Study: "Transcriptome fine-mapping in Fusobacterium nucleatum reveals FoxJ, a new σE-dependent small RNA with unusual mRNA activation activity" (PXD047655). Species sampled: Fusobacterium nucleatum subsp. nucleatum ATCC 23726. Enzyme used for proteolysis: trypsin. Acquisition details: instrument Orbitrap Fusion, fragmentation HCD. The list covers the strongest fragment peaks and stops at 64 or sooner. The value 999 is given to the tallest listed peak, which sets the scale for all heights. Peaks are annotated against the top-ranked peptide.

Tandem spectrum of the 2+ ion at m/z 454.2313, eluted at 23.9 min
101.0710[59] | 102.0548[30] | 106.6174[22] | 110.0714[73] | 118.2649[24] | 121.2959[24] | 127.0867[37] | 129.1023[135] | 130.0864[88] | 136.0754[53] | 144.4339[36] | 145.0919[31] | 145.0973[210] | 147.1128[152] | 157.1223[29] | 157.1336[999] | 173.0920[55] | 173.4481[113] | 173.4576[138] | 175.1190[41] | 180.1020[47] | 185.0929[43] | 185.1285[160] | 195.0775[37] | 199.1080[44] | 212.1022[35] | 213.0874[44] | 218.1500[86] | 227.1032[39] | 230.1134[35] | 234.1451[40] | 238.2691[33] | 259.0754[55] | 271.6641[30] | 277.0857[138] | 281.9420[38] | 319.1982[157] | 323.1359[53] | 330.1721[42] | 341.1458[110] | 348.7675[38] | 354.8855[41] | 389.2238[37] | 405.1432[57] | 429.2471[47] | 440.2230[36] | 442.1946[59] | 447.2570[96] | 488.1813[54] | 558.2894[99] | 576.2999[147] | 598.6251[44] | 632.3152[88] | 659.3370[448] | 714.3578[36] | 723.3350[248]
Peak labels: {"147.1128": "y1", "218.1500": "y2", "319.1982": "y3", "447.2570": "y4", "576.2999": "y5", "723.3350": "y6", "185.1285": "b2", "129.1023": "y1-H2O", "130.0864": "y1-NH3", "429.2471": "y4-H2O", "558.2894": "y5-H2O", "659.3370": "y6-CH4SO", "157.1336": "a2", "145.0973": "int. TA-CO", "173.0920": "int. TA", "212.1022": "int. QT-H2O", "230.1134": "int. QT", "259.0754": "int. M(ox)E-H2O", "277.0857": "int. M(ox)E", "405.1432": "int. M(ox)EQ", "101.0710": "imm. Q", "102.0548": "imm. E"}
Suggested sequence: AIM(ox)EQTAK (confidence 99%)
Precursor mass error: -0.0 ppm; Intensity explained: 68%; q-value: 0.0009; Residues the ladder does not order: A1-I2